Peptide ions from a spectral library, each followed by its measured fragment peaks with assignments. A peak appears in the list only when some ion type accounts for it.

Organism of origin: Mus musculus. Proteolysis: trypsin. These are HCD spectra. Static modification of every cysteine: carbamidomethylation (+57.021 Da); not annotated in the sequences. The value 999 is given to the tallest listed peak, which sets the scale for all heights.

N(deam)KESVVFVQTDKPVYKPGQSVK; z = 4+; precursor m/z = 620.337
1102.629  280 = y10
960.531  68 = y17²⁺
911.001  130 = y16²⁺
906.506  75 = y8
904.479  46 = b8
837.468  140 = y15²⁺
805.411  178 = b7
788.437  140 = y21³⁺
787.933  128 = y14²⁺
787.400  54 = b7-H2O
779.423  179 = y14-NH3²⁺
778.928  69 = y14-H2O²⁺
743.444  61 = y7
723.903  147 = y13²⁺
673.380  38 = y12²⁺
658.342  218 = b6
640.331  56 = b6-H2O
615.867  69 = y11²⁺
615.348  473 = y6
597.338  41 = y6-H2O
559.273  124 = b5
551.818  91 = y10²⁺
541.263  50 = b5-H2O
518.294  47 = y5
488.289  37 = internal KPVY
373.173  82 = b3
355.162  34 = b3-H2O
333.214  33 = y3
316.151  37 = internal ESV
308.177  129 = y6²⁺
298.140  57 = internal ESV-H2O
292.166  40 = internal YK
283.141  33 = internal PGQ
247.145  79 = internal VF
244.130  144 = b2
228.135  62 = internal VQ
226.119  159 = b2-H2O
219.150  104 = internal VF-CO
197.129  40 = internal PV
187.108  65 = internal SV
159.113  52 = internal SV-CO
147.113  164 = y1
136.076  110 = Y immonium
130.087  108 = y1-NH3
129.103  999 = y1-H2O
120.081  502 = F immonium
101.071  112 = Q immonium
ID confidence: 0.99

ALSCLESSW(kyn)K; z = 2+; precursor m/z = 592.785
1113.525  14 = y9
1000.441  617 = y8
982.431  57 = y8-H2O
913.409  188 = y7
753.378  324 = y6
735.369  27 = y6-H2O
640.294  239 = y5
622.283  48 = y5-H2O
511.251  228 = y4
500.724  14 = y8²⁺
493.241  25 = y4-H2O
490.197  65 = internal SCLE
457.207  29 = y7²⁺
448.204  15 = y7-H2O²⁺
432.192  14 = b4
424.219  103 = y3
414.181  14 = b4-H2O
406.209  14 = y3-H2O
403.165  35 = internal CLE
361.154  60 = internal LSC
343.144  22 = internal LSC-H2O
337.187  69 = y2
330.166  14 = internal LES
320.161  43 = y2-NH3
278.113  30 = internal SW(kyn)
274.122  32 = internal CL
272.161  46 = b3
254.150  18 = b3-H2O
248.070  168 = internal SC
246.127  42 = internal CL-CO
243.134  29 = internal LE
220.075  51 = internal SC-CO
201.124  28 = internal LS
185.129  359 = b2
157.134  999 = a2
147.113  90 = y1
133.043  43 = C(cam) immonium
130.086  35 = y1-NH3
129.102  83 = y1-H2O
102.055  20 = E immonium
ID confidence: 0.90

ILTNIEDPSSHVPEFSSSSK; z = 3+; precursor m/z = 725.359
1619.725  45 = y15
1490.679  51 = y14
1375.653  191 = y13
1191.568  46 = y11
1104.536  71 = y10
1030.997  29 = y19²⁺
974.453  154 = y18²⁺
967.476  166 = y9
965.945  39 = y18-NH3²⁺
923.930  79 = y17²⁺
868.407  999 = y8
866.908  116 = y16²⁺
850.397  54 = y8-H2O
810.365  130 = y15²⁺
801.359  67 = y15-H2O²⁺
745.844  111 = y14²⁺
688.330  439 = y13²⁺
679.326  30 = y13-H2O²⁺
642.312  92 = y6
596.288  30 = y11²⁺
508.253  120 = internal PSSHV
495.243  68 = y5
458.226  32 = internal TNIE
442.267  59 = b4
409.184  60 = internal PSSH
408.210  52 = y4
390.200  53 = y4-H2O
358.162  33 = internal IED
329.183  106 = internal LTN
328.224  51 = b3
321.178  45 = y3
311.173  35 = internal LTN-H2O
234.145  62 = y2
228.135  69 = internal NI
227.176  320 = b2
216.098  313 = internal TN
215.140  52 = internal LT
200.140  84 = internal NI-CO
199.181  601 = a2
198.088  30 = internal TN-H2O
147.113  101 = y1
130.087  50 = y1-NH3
129.103  114 = y1-H2O
120.081  72 = F immonium
110.072  150 = H immonium
ID confidence: 0.99

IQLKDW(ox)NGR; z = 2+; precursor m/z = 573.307
1032.522  90 = y8
1015.495  74 = y8-NH3
904.465  999 = y7
887.438  65 = y7-NH3
791.381  626 = y6
774.355  43 = y6-NH3
663.285  573 = y5
646.259  35 = y5-NH3
548.258  352 = y4
516.765  92 = y8²⁺
508.253  389 = y8-NH3²⁺
507.760  317 = y8-H2O²⁺
452.736  112 = y7²⁺
396.194  133 = y6²⁺
355.234  53 = b3
346.184  46 = y3
242.186  58 = internal LK
242.150  634 = b2
232.141  46 = y2
225.124  178 = b2-NH3
224.139  45 = b2-H2O
214.155  98 = a2
175.119  240 = y1
158.092  40 = y1-NH3
112.087  54 = R-NH3 immonium
101.071  92 = Q immonium
ID confidence: 0.90